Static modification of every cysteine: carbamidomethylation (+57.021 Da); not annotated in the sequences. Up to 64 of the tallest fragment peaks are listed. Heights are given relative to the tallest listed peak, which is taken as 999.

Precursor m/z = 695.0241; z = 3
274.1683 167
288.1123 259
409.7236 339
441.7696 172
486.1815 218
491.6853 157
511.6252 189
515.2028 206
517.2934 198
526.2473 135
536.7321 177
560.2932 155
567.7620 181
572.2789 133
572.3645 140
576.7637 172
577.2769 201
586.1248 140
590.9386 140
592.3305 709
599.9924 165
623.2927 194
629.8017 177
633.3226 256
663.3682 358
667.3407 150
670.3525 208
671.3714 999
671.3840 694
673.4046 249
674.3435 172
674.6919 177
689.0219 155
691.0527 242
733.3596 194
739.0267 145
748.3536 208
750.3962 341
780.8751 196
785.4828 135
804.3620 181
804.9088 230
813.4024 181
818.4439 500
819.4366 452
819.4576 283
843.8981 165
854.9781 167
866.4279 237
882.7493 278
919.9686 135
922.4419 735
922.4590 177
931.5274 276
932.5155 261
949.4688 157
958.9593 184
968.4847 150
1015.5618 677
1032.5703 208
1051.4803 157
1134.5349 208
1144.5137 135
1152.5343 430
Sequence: KAETQIFITEGDSASGSITK
Match probability: 90%
Elemental formula: C89H147N23O34 | Error: +1.1 ppm | Explained intensity: 46% | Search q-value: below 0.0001
Matched peaks: 592.3305 is y6, 663.3682 is y7, 750.3962 is y8, 922.4419 is y10, 1051.4803 is y11, 526.2473 is y11^2+, 1152.5343 is y12, 576.7637 is y12^2+, 633.3226 is y13^2+, 671.3714 is b6, 818.4439 is b7, 409.7236 is b7^2+, 931.5274 is b8, 1032.5703 is b9, 667.3407 is b12^2+, 733.3596 is y8-NH3, 1134.5349 is y12-H2O, 567.7620 is y12-H2O^2+, 1015.5618 is b9-NH3, 780.8751 is b15-H2O^2+, 689.0219 is prec-H2O^3+

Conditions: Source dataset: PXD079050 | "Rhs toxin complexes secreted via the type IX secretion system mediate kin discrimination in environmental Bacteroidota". Organism: Chryseobacterium nematophagum. Experimental condition: material: culture supernatant (secreted proteins); time: overnight culture; extract: TCA precipitation. Digestion was done with trypsin. MS used: timsTOF HT.